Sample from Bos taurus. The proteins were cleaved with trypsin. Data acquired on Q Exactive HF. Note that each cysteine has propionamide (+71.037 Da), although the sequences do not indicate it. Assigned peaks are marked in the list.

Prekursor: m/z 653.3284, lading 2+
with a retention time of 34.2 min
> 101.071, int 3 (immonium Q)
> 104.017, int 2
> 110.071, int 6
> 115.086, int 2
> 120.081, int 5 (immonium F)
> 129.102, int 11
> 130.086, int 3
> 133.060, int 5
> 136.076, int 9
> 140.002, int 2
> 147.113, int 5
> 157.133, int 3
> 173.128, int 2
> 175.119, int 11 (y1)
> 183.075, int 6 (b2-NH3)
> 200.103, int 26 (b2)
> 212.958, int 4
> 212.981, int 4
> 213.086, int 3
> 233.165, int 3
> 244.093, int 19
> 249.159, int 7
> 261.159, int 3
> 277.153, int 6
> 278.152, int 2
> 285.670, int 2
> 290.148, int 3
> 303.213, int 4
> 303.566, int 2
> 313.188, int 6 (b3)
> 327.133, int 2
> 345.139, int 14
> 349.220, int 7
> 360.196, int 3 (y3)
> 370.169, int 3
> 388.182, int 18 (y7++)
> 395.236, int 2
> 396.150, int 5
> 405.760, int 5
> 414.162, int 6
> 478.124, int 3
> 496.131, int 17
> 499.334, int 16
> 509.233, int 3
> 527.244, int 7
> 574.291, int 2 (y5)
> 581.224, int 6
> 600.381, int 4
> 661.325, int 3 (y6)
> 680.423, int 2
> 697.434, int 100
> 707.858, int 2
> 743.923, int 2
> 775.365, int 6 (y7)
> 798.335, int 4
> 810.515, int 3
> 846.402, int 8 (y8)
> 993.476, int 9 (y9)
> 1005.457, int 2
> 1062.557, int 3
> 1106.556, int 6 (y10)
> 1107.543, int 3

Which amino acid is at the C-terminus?
It is arginine (R).

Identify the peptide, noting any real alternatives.
AQIFANSVDNAR
How sure: 0.99

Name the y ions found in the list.
y1, y3, y5, y6, y7, y8, y9 and y10.

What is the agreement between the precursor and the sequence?
Theory gives m/z 653.3309; the error is then -3.9 ppm.